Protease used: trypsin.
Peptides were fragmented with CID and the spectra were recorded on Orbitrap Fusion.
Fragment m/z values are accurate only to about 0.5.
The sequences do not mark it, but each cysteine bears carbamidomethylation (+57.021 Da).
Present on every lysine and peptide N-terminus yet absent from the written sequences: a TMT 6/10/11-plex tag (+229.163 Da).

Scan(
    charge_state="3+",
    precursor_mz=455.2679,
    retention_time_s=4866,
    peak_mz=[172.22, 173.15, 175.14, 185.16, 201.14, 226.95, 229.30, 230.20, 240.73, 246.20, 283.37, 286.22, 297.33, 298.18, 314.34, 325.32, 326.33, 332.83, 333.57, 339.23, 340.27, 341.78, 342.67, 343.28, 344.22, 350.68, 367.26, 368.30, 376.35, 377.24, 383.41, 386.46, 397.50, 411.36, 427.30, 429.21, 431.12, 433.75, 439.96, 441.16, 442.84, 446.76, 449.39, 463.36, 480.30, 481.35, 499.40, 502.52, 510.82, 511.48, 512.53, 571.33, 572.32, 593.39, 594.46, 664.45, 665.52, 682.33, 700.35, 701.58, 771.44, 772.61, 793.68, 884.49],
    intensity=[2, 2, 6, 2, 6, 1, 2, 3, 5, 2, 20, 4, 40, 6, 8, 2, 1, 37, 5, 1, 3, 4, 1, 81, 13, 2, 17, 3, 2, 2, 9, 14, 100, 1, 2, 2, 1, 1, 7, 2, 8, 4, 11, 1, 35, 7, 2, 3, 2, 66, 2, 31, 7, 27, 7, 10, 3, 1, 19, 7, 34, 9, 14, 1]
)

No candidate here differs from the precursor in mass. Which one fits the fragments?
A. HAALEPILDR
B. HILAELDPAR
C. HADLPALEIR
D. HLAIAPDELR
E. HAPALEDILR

B, sequence HILAELDPAR. Totals of matched b and y ions: 6 for A, 24 for B, 5 for C, 12 for D and 5 for E.

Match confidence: 99%
Peak identities: {"y1 +R": 175.14, "y3 +PA": 343.28, "y3^2": 172.22, "y5 +LD": 571.33, "y5^2": 286.22, "y6 +E": 700.35, "y7 +A": 771.44, "y7^2": 386.46, "y8 +L": 884.49, "y8^2": 442.84, "b1 +H": 367.26, "b2 +I": 480.30, "b2^2": 240.73, "b3 +L": 593.39, "b3^2": 297.33, "b4 +A": 664.45, "b4^2": 332.83, "b5 +E": 793.68, "b5^2": 397.50, "b7^2 +LD": 511.48, "y6-H2O^2": 341.78, "prec-H2O^3": 449.39, "b1 isotope": 368.30, "b2 isotope": 481.35, "y5 isotope": 572.32, "b3 isotope": 594.46, "b4 isotope": 665.52, "y7 isotope": 772.61}